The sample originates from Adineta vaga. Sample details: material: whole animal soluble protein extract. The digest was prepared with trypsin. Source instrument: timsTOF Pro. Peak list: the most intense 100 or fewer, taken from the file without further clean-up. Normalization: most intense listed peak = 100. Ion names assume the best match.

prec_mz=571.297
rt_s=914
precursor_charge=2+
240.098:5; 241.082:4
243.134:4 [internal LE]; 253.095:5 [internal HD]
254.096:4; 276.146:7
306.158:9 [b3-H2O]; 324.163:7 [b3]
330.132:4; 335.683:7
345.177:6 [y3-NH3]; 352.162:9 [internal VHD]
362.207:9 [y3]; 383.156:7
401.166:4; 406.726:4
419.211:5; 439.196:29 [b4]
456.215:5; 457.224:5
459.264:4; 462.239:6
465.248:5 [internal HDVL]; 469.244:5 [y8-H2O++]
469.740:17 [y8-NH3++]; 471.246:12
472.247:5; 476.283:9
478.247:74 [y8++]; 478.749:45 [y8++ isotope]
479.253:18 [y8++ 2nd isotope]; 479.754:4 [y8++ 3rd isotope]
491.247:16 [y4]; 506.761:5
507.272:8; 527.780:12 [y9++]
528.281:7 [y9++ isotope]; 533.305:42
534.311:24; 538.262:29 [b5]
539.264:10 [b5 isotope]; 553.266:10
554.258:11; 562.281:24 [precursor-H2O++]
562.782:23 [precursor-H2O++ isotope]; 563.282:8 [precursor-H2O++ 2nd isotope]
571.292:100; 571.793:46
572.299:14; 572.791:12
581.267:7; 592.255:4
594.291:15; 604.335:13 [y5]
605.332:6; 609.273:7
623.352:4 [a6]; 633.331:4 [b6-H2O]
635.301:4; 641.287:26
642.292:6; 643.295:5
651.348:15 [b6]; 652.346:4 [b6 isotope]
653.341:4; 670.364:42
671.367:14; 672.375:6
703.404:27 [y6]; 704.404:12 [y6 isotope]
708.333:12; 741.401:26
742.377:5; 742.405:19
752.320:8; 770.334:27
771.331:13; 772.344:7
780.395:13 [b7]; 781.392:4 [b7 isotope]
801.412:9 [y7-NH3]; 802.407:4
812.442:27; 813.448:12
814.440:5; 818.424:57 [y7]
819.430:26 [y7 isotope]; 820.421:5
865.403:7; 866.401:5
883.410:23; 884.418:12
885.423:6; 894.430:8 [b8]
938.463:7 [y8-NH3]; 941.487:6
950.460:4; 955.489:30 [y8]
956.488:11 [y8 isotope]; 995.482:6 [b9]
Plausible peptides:
  SVHDVLENTK [firm]
Mods: none | Molecular formula: C48H80N14O18 | Intensity explained: 45% | Backbone bonds with an ion: 9 of 9 | Order not fixed by the main ion series: none